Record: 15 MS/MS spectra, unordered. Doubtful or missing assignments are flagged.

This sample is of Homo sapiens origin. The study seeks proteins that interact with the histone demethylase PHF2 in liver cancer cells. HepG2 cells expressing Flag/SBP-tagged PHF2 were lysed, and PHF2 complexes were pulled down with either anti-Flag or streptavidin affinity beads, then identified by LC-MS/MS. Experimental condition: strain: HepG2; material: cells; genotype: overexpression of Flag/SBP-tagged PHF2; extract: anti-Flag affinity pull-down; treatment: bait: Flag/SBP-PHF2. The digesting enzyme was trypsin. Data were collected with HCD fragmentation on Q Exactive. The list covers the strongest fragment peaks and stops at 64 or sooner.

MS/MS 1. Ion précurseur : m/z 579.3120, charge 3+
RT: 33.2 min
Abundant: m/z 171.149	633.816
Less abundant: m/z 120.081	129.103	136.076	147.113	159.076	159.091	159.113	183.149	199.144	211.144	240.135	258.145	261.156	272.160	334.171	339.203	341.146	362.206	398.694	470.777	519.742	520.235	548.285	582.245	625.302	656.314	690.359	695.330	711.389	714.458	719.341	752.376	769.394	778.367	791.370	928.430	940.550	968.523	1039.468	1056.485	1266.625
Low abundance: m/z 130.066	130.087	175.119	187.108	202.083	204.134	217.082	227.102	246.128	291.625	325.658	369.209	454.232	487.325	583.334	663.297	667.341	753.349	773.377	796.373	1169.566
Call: (+43.01)-MVHGNITPENIILNK (more likely than not)
Neutral mass: 1734.914 Da
Fragment ions: [(129.103, "y(1)-18"), (130.087, "y(1)-17"), (147.113, "y(1)"), (246.128, "a(2)"), (261.156, "y(2)"), (291.625, "b(5)^2+"), (341.146, "PEN internal"), (398.694, "b(7)^2+"), (454.232, "PENI internal"), (470.777, "y(8)^2+"), (487.325, "y(4)"), (582.245, "b(5)"), (625.302, "b(11)^2+"), (695.330, "b(6)"), (714.458, "y(6)"), (778.367, "b(7)-18"), (796.373, "b(7)"), (940.550, "y(8)")]

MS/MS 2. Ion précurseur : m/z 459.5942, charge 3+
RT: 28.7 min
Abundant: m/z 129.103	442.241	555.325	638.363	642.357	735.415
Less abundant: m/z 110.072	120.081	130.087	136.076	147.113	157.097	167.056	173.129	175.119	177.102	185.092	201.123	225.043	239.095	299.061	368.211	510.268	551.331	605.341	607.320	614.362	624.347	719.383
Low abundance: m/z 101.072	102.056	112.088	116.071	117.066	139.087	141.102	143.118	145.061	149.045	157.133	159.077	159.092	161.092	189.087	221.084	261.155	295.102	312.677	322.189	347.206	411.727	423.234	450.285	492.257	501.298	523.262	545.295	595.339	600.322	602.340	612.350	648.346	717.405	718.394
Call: (+57.02)-RIDISPSTFRK (about even); alternatively RID(+57.02)ISPSTFRK (less likely)
Same sequence; the site is what is uncertain.
Neutral mass: 1375.761 Da
Fragment ions, taking the likeliest candidate: [(112.088, "imm. R-17"), (120.081, "imm. F"), (129.103, "y(1)-18"), (130.087, "y(1)-17"), (147.113, "y(1)"), (157.097, "SP-28 internal"), (161.092, "ST-28 internal"), (173.129, "IS-28 internal"), (185.092, "SP internal"), (189.087, "ST internal"), (201.123, "IS internal"), (312.677, "b(5)-18^2+"), (368.211, "y(6)^2+"), (411.727, "y(7)^2+"), (442.241, "b(3)"), (450.285, "y(3)"), (492.257, "STFR internal"), (551.331, "y(4)"), (555.325, "b(4)"), (607.320, "b(10)-17^2+"), (614.362, "a(5)"), (624.347, "b(5)-18"), (638.363, "y(5)"), (642.357, "b(5)"), (717.405, "y(6)-18"), (718.394, "y(6)-17"), (735.415, "y(6)")]

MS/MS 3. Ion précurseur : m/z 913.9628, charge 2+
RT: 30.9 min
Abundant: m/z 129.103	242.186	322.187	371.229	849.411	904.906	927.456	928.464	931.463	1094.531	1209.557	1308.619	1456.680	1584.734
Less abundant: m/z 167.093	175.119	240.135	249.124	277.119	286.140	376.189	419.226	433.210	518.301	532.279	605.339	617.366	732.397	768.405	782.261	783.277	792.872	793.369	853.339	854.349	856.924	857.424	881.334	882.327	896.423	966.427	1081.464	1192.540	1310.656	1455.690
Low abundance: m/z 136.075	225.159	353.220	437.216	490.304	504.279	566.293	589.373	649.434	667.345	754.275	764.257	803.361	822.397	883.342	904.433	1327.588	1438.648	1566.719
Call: LKEFVDYYYSTNRK selected as M+1 (almost certain)
Modifications: none; Monoisotopic mass: 1824.9046 Da; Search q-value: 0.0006; Taxon: Homo sapiens; Neutral mass: 1825.911 Da (M+1 peak)
Fragment ions: [(129.103, "y(1)-18"), (136.075, "imm. Y"), (225.159, "b(2)-17"), (242.186, "b(2)"), (249.124, "EF-28 internal"), (277.119, "EF internal"), (353.220, "b(3)-18"), (371.229, "b(3)"), (376.189, "EFV internal"), (490.304, "a(4)"), (504.279, "KEFV internal"), (518.301, "b(4)"), (589.373, "a(5)"), (605.339, "y(5)"), (617.366, "b(5)"), (732.397, "b(6)"), (768.405, "y(6)"), (792.872, "y(12)^2+"), (793.369, "y(12)^2+ iso1"), (856.924, "y(13)^2+"), (857.424, "y(13)^2+ iso1"), (931.463, "y(7)"), (1094.531, "y(8)"), (1192.540, "y(9)-17"), (1209.557, "y(9)"), (1308.619, "b(10)"), (1455.690, "y(11)"), (1566.719, "y(12)-18"), (1584.734, "y(12)")]

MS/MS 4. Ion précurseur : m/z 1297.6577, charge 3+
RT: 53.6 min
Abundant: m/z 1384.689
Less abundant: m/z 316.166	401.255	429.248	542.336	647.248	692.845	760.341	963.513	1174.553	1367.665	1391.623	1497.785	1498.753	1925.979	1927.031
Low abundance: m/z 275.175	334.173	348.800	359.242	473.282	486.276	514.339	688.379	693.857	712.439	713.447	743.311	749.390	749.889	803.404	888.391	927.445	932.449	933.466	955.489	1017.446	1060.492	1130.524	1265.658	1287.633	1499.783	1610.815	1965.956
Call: (+43.01)-NSEAAMLQELNFGAYLGLPAFLLPLNQEDNTNLAR (more likely than not)
Neutral mass: 3889.951 Da
Fragment ions: [(316.166, "PAF internal"), (359.242, "y(3)"), (429.248, "LPAF internal"), (473.282, "y(4)"), (542.336, "PAFLL internal"), (647.248, "b(6)"), (688.379, "y(6)"), (692.845, "y(12)^2+"), (743.311, "b(7)-17"), (749.390, "y(13)^2+"), (760.341, "b(7)"), (803.404, "y(7)"), (888.391, "b(8)"), (932.449, "y(8)"), (963.513, "y(17)^2+"), (1017.446, "b(9)"), (1060.492, "y(9)"), (1130.524, "b(10)"), (1174.553, "y(10)"), (1287.633, "y(11)"), (1367.665, "y(12)-17"), (1384.689, "y(12)"), (1391.623, "b(12)"), (1497.785, "y(13)"), (1965.956, "b(18)")]

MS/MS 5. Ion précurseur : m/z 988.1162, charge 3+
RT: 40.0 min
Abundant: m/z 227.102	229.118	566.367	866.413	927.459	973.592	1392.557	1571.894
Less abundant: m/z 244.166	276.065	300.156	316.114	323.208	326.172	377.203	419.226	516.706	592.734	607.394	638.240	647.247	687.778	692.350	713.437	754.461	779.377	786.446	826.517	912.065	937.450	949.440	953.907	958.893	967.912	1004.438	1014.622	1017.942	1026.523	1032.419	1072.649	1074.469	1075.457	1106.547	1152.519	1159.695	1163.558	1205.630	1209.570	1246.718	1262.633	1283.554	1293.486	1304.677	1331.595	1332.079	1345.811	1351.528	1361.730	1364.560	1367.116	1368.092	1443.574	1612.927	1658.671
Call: EQELHNLLEVVSQC(+57.02)C(+57.02)E(+57.02)ASSSDITEK (about even)
Neutral mass: 2961.327 Da
Fragment ions: [(377.203, "y(3)"), (692.350, "y(6)"), (779.377, "y(7)"), (866.413, "y(8)"), (937.450, "y(9)"), (1004.438, "b(16)-18^2+"), (1106.547, "b(9)"), (1205.630, "b(10)"), (1283.554, "y(11)"), (1304.677, "b(11)"), (1443.574, "y(12)"), (1658.671, "y(14)")]

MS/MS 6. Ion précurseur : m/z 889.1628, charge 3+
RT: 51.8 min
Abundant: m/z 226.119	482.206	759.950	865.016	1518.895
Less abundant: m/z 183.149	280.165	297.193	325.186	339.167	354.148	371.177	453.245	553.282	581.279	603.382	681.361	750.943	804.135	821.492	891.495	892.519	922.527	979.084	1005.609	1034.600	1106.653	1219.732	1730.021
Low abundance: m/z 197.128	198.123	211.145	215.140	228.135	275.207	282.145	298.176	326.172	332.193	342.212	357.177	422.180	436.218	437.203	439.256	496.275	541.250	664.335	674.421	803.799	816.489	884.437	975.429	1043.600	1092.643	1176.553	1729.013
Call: C(+39.99)LPQVQLDPLPTTLTLAFASQLKK (more likely than not)
Neutral mass: 2664.467 Da
Fragment ions: [(183.149, "LP-28 internal"), (197.128, "TL-18 internal"), (198.123, "PQ-28 internal"), (211.145, "LP internal"), (215.140, "TL internal"), (226.119, "PQ internal"), (228.135, "QV internal"), (275.207, "y(2)"), (325.186, "PQV internal"), (326.172, "LDP internal"), (354.148, "b(3)"), (357.177, "QLD internal"), (439.256, "LDPL internal"), (453.245, "PQVQ internal"), (482.206, "b(4)"), (553.282, "a(5)"), (581.279, "b(5)"), (603.382, "y(5)"), (674.421, "y(6)"), (750.943, "y(14)-18^2+"), (759.950, "y(14)^2+"), (803.799, "y(22)^3+"), (816.489, "y(15)^2+"), (821.492, "y(7)"), (865.016, "y(16)^2+"), (892.519, "y(8)"), (922.527, "y(17)^2+"), (979.084, "y(18)^2+"), (1005.609, "y(9)"), (1034.600, "y(19)-17^2+"), (1092.643, "y(20)^2+"), (1106.653, "y(10)"), (1219.732, "y(11)"), (1518.895, "y(14)"), (1729.013, "y(16)"), (1730.021, "y(16) iso1")]

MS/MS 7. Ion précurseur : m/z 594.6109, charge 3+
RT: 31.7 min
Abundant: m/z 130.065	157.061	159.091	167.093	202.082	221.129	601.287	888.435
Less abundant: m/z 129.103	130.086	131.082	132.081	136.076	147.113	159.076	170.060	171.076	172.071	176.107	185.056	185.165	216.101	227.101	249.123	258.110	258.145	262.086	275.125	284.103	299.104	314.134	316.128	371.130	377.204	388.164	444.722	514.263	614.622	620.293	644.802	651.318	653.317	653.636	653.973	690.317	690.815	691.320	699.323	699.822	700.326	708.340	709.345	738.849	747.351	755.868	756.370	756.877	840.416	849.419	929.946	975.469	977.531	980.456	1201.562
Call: TGFSTSPESPYTH(+57.02)WK (more likely than not)
Neutral mass: 1780.811 Da
Fragment ions: [(129.103, "y(1)-18"), (130.086, "y(1)-17"), (131.082, "a(2)"), (136.076, "imm. Y"), (147.113, "y(1)"), (159.076, "b(2)"), (159.091, "imm. W"), (314.134, "SPE internal"), (444.722, "y(6)^2+"), (601.287, "y(9)^2+"), (644.802, "y(10)^2+"), (738.849, "y(12)^2+"), (888.435, "y(6)"), (975.469, "y(7)"), (1201.562, "y(9)")]

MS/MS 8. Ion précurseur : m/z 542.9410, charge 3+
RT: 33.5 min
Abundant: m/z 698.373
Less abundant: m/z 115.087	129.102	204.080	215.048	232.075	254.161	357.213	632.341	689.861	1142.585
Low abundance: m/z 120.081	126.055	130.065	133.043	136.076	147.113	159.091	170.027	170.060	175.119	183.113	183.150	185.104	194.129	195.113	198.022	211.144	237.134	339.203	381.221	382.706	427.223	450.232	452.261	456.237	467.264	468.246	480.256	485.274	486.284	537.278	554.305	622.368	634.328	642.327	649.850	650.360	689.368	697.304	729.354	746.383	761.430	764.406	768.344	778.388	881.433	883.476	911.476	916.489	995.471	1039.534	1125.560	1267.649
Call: AC(+57.02)PRPEGLNFQD(-18.01)LK (highly likely)
Modifications: carbamidomethylation on C2 and dehydration on D12; Monoisotopic mass: 1625.7984 Da; Precursor mass error: +1.7 ppm; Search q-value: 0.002; Taxon: Homo sapiens; Neutral mass: 1625.801 Da
Fragment ions: [(120.081, "imm. F"), (129.102, "y(1)-18"), (133.043, "imm. C(cam)"), (147.113, "y(1)"), (204.080, "a(2)"), (232.075, "b(2)"), (254.161, "PR internal"), (339.203, "y(3)-18"), (357.213, "y(3)"), (450.232, "y(8)-17^2+"), (467.264, "y(4)-18"), (468.246, "y(4)-17"), (480.256, "PRPE internal"), (485.274, "y(4)"), (537.278, "PRPEG internal"), (632.341, "y(5)"), (649.850, "y(11)^2+"), (650.360, "PRPEGL internal"), (689.368, "y(12)-18^2+"), (689.861, "y(12)-17^2+"), (698.373, "y(12)^2+"), (729.354, "y(6)-17"), (746.383, "y(6)"), (768.344, "b(7)"), (778.388, "y(13)^2+"), (881.433, "b(8)"), (916.489, "y(8)"), (995.471, "b(9)"), (1125.560, "y(10)-17"), (1142.585, "y(10)")]

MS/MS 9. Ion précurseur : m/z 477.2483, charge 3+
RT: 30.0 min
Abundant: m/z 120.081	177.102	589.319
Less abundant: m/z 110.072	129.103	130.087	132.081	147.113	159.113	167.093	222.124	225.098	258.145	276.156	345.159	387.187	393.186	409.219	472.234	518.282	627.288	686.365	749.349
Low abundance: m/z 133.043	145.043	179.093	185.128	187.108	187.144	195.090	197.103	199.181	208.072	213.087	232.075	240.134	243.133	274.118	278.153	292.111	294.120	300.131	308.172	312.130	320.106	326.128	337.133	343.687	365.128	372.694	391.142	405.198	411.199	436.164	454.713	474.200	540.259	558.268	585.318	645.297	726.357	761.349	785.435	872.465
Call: SHSVFSVTIH(+57.02)MK (more likely than not)
Neutral mass: 1428.723 Da
Fragment ions: [(110.072, "imm. H"), (120.081, "imm. F"), (129.103, "y(1)-18"), (130.087, "y(1)-17"), (147.113, "y(1)"), (197.103, "a(2)"), (225.098, "b(2)"), (278.153, "y(2)"), (294.120, "b(3)-18"), (312.130, "b(3)"), (343.687, "y(5)^2+"), (393.186, "b(4)-18"), (409.219, "TIH(+57.02) internal"), (411.199, "b(4)"), (472.234, "y(3)"), (540.259, "b(5)-18"), (558.268, "b(5)"), (585.318, "y(4)"), (627.288, "b(6)-18"), (645.297, "b(6)"), (686.365, "y(5)"), (726.357, "b(7)-18"), (785.435, "y(6)"), (872.465, "y(7)")]

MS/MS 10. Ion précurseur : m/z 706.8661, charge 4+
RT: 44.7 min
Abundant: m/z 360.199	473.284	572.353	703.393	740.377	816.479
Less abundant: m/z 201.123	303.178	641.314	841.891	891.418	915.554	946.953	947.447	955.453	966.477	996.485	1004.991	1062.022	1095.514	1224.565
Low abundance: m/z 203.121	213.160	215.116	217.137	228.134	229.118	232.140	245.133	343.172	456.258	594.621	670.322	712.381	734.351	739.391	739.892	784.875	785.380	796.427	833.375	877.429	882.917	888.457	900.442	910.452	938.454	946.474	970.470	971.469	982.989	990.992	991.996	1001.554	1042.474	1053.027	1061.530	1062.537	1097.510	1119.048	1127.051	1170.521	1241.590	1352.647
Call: C(+39.99)LLDRVPEEEKDTNVQVLMVLGAGR (more likely than not)
Neutral mass: 2823.435 Da
Fragment ions: [(201.123, "LD-28 internal"), (213.160, "VL internal"), (215.116, "y(2)-17"), (217.137, "LM-28 internal"), (228.134, "VQ internal"), (229.118, "LD internal"), (232.140, "y(2)"), (245.133, "LM internal"), (303.178, "y(3)"), (343.172, "y(4)-17"), (360.199, "y(4)"), (456.258, "y(5)-17"), (473.284, "y(5)"), (572.353, "y(6)"), (594.621, "b(15)^3+"), (641.314, "b(5)"), (670.322, "b(17)^3+"), (703.393, "y(7)"), (712.381, "a(6)"), (734.351, "b(12)^2+"), (740.377, "b(6)"), (784.875, "b(13)^2+"), (816.479, "y(8)"), (833.375, "b(14)-17^2+"), (841.891, "b(14)^2+"), (882.917, "b(15)-17^2+"), (891.418, "b(15)^2+"), (915.554, "y(9)"), (946.953, "b(16)-17^2+"), (947.447, "b(16)-17^2+ iso1"), (955.453, "b(16)^2+"), (966.477, "b(8)"), (996.485, "b(17)-17^2+"), (1004.991, "b(17)^2+"), (1053.027, "b(18)-17^2+"), (1061.530, "b(18)^2+"), (1062.022, "b(18)^2+ iso1"), (1095.514, "b(9)"), (1127.051, "b(19)^2+"), (1224.565, "b(10)"), (1352.647, "b(11)")]

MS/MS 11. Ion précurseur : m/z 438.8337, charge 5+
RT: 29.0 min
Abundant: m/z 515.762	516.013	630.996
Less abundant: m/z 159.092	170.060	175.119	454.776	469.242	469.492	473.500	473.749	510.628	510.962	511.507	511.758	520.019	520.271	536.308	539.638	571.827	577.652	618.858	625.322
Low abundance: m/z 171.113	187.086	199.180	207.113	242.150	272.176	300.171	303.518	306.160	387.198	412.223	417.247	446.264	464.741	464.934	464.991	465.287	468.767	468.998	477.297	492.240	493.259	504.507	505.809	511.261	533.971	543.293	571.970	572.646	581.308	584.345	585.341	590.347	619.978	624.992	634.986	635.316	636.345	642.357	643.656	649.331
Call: LWC(+57.02)NSH(+57.02)RPELVRPALER (less likely); alternatively (+57.02)-LWC(+57.02)NSHRPELVRPALER (less likely); alternatively LWC(+57.02)NSHRPELVRPALE(+57.02)R (less likely); alternatively LWC(+57.02)NSHRPE(+57.02)LVRPALER (less likely)
Same sequence; the site is what is uncertain.
Neutral mass: 2189.132 Da
Fragment ions, taking the likeliest candidate: [(159.092, "imm. W"), (175.119, "y(1)"), (272.176, "a(2)"), (300.171, "b(2)"), (417.247, "y(3)"), (477.297, "y(8)^2+"), (510.628, "y(12)^3+"), (510.962, "y(12)^3+ iso1"), (539.638, "y(13)^3+"), (577.652, "y(14)^3+"), (585.341, "y(5)"), (590.347, "y(10)^2+"), (630.996, "y(15)^3+")]

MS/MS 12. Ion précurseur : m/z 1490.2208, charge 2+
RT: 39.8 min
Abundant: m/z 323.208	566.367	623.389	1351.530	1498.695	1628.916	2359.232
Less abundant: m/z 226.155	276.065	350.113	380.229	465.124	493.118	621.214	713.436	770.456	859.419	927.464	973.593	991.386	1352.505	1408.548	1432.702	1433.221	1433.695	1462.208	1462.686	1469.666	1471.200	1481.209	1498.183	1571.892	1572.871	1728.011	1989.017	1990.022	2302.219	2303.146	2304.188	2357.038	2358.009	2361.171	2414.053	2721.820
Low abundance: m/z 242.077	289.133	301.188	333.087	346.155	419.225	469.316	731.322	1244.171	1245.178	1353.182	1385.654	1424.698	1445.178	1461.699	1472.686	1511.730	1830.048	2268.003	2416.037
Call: DC(+57.02)GC(+57.02)KPC(+57.02)IC(+57.02)TVPE(+57.02)VSSVFIFPPKPK (less likely)
Neutral mass: 2978.427 Da
Fragment ions: [(226.155, "y(2)-18"), (276.065, "b(2)"), (323.208, "PPK internal"), (333.087, "b(3)"), (346.155, "GC(+57.02)K internal"), (465.124, "a(4)"), (469.316, "y(4)"), (493.118, "b(4)"), (566.367, "y(5)"), (621.214, "b(5)"), (713.436, "y(6)"), (731.322, "PC(+57.02)IC(+57.02)TV internal"), (973.593, "y(8)"), (991.386, "b(8)"), (1244.171, "y(21)^2+"), (1351.530, "b(11)"), (1432.702, "y(24)^2+"), (1481.209, "precursor-18^2+"), (1628.916, "y(14)"), (2359.232, "y(20)"), (2414.053, "b(20)")]

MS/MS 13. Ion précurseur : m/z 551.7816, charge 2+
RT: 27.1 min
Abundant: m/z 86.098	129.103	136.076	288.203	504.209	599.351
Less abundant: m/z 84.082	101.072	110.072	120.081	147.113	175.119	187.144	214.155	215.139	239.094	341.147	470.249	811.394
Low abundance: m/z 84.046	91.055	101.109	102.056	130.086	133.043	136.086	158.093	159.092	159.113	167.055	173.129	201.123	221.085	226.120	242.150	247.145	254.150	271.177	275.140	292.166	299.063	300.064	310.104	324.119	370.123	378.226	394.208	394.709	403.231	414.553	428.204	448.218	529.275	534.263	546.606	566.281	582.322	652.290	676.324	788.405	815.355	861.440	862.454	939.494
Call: YKD(-18.01)DPVDLR (about even); alternatively YKDD(-18.01)PVDLR (about even)
Same sequence; the site is what is uncertain.
Taxon: Homo sapiens; Neutral mass: 1101.549 Da
Fragment ions, taking the likeliest candidate: [(84.082, "imm. K-17"), (86.098, "imm. L/I"), (101.109, "imm. K"), (136.076, "imm. Y"), (158.093, "y(1)-17"), (175.119, "y(1)"), (226.120, "KD(-18.01) internal"), (271.177, "y(2)-17"), (275.140, "b(2)-17"), (288.203, "y(2)"), (292.166, "b(2)"), (310.104, "D(-18.01)DP internal"), (341.147, "KD(-18.01)D internal"), (403.231, "y(3)"), (470.249, "y(8)^2+"), (504.209, "b(4)"), (582.322, "y(5)-17"), (599.351, "y(5)"), (811.394, "y(7)"), (815.355, "b(7)"), (939.494, "y(8)")]

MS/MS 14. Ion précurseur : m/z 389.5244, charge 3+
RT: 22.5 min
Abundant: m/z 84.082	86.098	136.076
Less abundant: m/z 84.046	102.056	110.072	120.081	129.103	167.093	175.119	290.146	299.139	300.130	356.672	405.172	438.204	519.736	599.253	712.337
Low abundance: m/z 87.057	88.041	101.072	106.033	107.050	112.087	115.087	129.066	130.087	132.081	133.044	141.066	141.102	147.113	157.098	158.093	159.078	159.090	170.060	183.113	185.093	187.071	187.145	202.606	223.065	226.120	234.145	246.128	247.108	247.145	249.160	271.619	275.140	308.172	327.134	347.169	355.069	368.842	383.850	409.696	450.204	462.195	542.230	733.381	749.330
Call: KYYLH(+57.02)DDR (more likely than not); alternatively KYYLHD(+57.02)DR (less likely)
Same sequence; the site is what is uncertain.
Neutral mass: 1165.551 Da
Fragment ions, taking the likeliest candidate: [(84.082, "imm. K-17"), (86.098, "imm. L/I"), (88.041, "imm. D"), (110.072, "imm. H"), (112.087, "imm. R-17"), (136.076, "imm. Y"), (158.093, "y(1)-17"), (175.119, "y(1)"), (275.140, "b(2)-17"), (290.146, "y(2)"), (299.139, "YY-28 internal"), (300.130, "y(4)^2+"), (308.172, "LH(+57.02) internal"), (327.134, "YY internal"), (356.672, "y(5)^2+"), (383.850, "precursor-17^3+"), (405.172, "y(3)"), (438.204, "y(6)^2+"), (519.736, "y(7)^2+"), (599.253, "y(4)"), (712.337, "y(5)")]

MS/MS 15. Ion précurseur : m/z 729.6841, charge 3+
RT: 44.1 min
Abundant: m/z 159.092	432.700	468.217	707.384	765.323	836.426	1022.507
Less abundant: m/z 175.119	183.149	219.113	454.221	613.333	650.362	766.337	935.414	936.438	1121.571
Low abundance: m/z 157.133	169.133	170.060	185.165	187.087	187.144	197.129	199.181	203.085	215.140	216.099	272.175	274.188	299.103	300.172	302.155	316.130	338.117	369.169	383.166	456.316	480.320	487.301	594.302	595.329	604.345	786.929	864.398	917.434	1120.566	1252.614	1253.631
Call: (+43.01)-YMSSGPVVAMVWEGYNVVR (more likely than not)
Neutral mass: 2186.030 Da
Fragment ions: [(159.092, "imm. W"), (169.133, "PV-28 internal"), (175.119, "y(1)"), (197.129, "PV internal"), (203.085, "AM internal"), (274.188, "y(2)"), (302.155, "VAM internal"), (316.130, "WE internal"), (338.117, "b(2)"), (487.301, "y(4)"), (650.362, "y(5)"), (707.384, "y(6)"), (765.323, "b(7)"), (836.426, "y(7)"), (864.398, "b(8)"), (1022.507, "y(8)"), (1121.571, "y(9)"), (1252.614, "y(10)")]